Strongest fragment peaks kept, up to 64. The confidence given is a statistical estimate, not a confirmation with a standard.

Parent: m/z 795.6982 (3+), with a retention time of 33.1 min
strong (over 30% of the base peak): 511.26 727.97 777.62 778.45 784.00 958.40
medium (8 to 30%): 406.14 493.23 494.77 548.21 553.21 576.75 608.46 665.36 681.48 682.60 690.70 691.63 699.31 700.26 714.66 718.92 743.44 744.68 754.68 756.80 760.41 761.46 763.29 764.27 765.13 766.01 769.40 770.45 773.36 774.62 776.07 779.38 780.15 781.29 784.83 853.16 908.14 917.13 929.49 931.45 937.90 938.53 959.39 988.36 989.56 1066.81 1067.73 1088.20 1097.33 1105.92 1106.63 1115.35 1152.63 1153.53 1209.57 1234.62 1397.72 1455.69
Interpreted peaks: 553.21 [y4], 958.40 [y7], 1152.63 [y8], 576.75 [y8(2+)], 1209.57 [y9], 1397.72 [y11], 699.31 [y11(2+)], 727.97 [y12(2+)], 937.90 [y16(2+)], 511.26 [b5], 665.36 [b7], 931.45 [b9], 988.36 [b10], 494.77 [b10(2+)], 714.66 [b14(2+)], 853.16 [b16(2+)], 917.13 [b17(2+)], 493.23 [b5-H2O], 608.46 [b13-H2O(2+) or b6], 1105.92 [b20(2+) or y20-H2O(2+)], 959.39 [y7 13C], 1153.53 [y8 13C]
Proposed peptides: {"RPGAEPGHEGSTGH[+57.0215]YNQYSQR": "tentative, 40%", "RPGAEPGH[+57.0215]EGSTGHYNQYSQR": "doubtful, 30%", "RPGAEPGHE[+57.0215]GSTGHYNQYSQR": "doubtful, 5%"}
The fragments leave the site open.

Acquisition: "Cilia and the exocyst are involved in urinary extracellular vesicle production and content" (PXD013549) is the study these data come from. In terms of species, the sample is from Canis lupus familiaris. Peptides were generated by digestion with trypsin. Tandem mass spectra were obtained on LTQ Orbitrap Elite. Fragment masses are of low resolution, good to about 0.5 m/z.